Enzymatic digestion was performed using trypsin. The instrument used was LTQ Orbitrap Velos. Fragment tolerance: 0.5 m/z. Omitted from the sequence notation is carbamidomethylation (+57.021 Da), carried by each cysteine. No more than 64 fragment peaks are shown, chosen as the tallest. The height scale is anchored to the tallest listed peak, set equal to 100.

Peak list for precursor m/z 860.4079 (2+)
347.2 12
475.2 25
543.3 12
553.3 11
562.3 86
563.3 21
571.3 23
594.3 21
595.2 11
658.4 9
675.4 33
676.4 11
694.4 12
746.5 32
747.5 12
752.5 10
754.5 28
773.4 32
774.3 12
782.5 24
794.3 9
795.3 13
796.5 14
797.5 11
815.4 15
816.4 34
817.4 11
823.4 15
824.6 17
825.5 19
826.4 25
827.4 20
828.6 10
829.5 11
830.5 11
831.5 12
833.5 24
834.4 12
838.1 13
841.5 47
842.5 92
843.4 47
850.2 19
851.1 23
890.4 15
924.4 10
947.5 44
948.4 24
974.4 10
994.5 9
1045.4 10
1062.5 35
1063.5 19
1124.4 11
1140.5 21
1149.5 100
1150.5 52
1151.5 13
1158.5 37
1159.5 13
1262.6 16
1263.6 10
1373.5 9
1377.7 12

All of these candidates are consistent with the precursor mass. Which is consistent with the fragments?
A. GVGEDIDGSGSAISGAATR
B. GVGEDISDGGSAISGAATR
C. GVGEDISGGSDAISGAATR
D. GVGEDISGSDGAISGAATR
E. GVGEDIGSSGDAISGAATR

GVGEDISDGGSAISGAATR, listed as B. Ion types: b and y; matched: 18 for A, 22 for B, 18 for C, 17 for D and 15 for E.

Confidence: confident
Fragment matches:
347.2 y3
475.2 y5
562.3 y6
675.4 y7
746.5 y8
833.5 y9
890.4 y10
947.5 y11
1062.5 y12
1149.5 y13
1262.6 y14
1377.7 y15
782.5 y17 2+
571.3 b6
773.4 b8
974.4 b11
1045.4 b12
1158.5 b13
1373.5 b16
815.4 y9-H2O
816.4 y9-NH3
553.3 b6-H2O
1140.5 b13-H2O
543.3 a6
658.4 b7 or y7-NH3
563.3 y6 isotope
676.4 y7 isotope
747.5 y8 isotope
774.3 b8 isotope
817.4 y9-NH3 isotope
834.4 y9 isotope
948.4 y11 isotope
1063.5 y12 isotope
1150.5 y13 isotope
1159.5 b13 isotope
1263.6 y14 isotope